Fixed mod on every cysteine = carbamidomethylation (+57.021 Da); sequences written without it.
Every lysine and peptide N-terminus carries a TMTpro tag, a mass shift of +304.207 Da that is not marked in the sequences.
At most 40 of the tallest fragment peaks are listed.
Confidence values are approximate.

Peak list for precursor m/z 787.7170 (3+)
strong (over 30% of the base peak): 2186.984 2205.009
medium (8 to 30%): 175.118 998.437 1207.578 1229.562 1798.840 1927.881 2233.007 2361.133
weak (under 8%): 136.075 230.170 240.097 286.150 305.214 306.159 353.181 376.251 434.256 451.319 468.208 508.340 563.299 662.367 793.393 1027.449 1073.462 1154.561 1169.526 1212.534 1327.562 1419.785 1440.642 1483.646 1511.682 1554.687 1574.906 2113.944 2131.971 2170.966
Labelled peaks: 1207.578 y11, 2361.133 parent, 175.118 y1, 1798.840 y17, 1927.881 y18, 563.299 b2, 1154.561 b8, 662.367 b3, 305.214 intact tag, 1327.562 y12-NH3, 434.256 b1, 1554.687 y15-NH3, 1483.646 y14-NH3, 136.075 imm. Y, 793.393 y6, 286.150 y2-NH3
Best hit: EEVQAGVDAANSAAQQYQR with a sodium ion in place of a proton (+21.982 Da) (unlocalised)
Estimated confidence: weak, 40%
Observed mass: 2360.129 Da

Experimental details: organism=Mus musculus. Recorded for this sample: material: chondrocytes; extract: total protein (unenriched); fraction: 01. The protein sample was treated with trypsin for digestion. Spectra were acquired on Orbitrap Fusion Lumos.